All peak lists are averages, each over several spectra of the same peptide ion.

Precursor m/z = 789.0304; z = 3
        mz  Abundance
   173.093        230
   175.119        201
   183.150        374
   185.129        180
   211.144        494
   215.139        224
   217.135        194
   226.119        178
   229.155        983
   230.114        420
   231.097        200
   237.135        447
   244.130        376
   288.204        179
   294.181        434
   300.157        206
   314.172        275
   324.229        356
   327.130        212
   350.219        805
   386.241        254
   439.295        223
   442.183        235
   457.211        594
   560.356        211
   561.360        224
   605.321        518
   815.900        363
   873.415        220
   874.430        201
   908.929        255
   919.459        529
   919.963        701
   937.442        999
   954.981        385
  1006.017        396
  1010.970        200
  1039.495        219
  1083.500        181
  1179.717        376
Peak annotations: y17(2+) at 937.442, y2 at 294.181, y14(2+) at 815.900, y16(2+) at 908.929, a2 at 173.093, y15(2+) at 873.415, y19(2+) at 1039.495, b4-18 at 327.130, y18(2+) at 1010.970
Proposed peptides:
#1 EASGFGADYNAMIRVDSASEFK (0.90)
Molecular formula: C102H153N27O36S | Matched intensity: 22% | Source protein: Alanine--tRNA ligase (alaS, P00957) | Residues: 438-459 | Taxon: Escherichia coli

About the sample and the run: Species sampled: Escherichia coli. Precursors were fragmented using HCD.